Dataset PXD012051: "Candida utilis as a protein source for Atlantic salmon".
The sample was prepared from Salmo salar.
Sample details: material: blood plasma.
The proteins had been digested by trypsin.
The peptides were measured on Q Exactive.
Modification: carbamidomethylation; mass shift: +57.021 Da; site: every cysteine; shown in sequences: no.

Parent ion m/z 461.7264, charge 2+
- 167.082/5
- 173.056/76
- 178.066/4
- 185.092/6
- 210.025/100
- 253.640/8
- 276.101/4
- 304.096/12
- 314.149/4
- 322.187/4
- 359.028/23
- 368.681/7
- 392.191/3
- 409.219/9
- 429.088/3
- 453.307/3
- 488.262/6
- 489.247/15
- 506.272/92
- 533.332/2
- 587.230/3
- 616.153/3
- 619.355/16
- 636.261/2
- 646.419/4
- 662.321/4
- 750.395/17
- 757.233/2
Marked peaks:
409.219  y3
506.272  y4
253.640  y4++
619.355  y5
304.096  b3
392.191  y3-NH3
488.262  y4-H2O
489.247  y4-NH3
276.101  a3
Assignment: MDGIPFSR - 65%
Precursor neutral mass: 921.438 Da